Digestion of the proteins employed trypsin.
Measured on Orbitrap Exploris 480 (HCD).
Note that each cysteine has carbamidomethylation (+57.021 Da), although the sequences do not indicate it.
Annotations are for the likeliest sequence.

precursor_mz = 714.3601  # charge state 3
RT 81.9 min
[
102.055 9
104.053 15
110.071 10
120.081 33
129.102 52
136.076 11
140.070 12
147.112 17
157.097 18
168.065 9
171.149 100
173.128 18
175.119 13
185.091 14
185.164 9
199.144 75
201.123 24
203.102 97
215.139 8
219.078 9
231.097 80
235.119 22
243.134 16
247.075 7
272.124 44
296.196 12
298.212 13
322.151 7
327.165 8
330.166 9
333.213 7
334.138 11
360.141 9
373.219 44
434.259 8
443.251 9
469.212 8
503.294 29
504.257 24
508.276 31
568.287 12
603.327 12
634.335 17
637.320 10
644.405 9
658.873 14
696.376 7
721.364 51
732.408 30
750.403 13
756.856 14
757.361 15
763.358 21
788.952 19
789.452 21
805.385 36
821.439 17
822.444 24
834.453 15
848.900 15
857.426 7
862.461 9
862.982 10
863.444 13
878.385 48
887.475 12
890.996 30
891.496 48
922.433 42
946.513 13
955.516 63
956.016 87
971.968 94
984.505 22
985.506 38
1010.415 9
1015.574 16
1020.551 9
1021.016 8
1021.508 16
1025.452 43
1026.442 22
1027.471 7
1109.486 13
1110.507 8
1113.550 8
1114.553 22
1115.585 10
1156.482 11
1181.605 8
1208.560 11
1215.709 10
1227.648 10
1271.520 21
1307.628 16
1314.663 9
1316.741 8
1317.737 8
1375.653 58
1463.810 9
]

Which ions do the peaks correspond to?
175.119 [y1 +R], 503.294 [y5], 634.335 [y6 +M], 721.364 [y7 +S], 834.453 [y8 +I], 1375.653 [y13], 756.856 [y14 2+ +H], 805.385 [y15 2+ +P], 848.900 [y16 2+ +S], 922.433 [y17 2+ +F], 971.968 [y18 2+ +V], 1021.508 [y19 2+ +V], 199.144 [b2 +VV], 298.212 [b3 +V], 1208.560 [b11], 1307.628 [b12 +V], 171.149 [a2], 322.151 [internal-SPH], 104.053 [M immonium], 110.071 [H immonium], 120.081 [F immonium], 757.361 [y14 2+ M+1]

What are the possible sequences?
{"VVVFSPHPDDDVISMGGTIR": "confident"}
Apparently also in the isolation window: LSLEYAIEPYTK, charge 2, m/z 713.88; its peaks: 147.112 [y1], 201.123 [b2], 443.251 [b4], 508.276 [y4], 637.320 [y5], 750.403 [y6], 821.439 [y7], 984.505 [y8], 1113.550 [y9]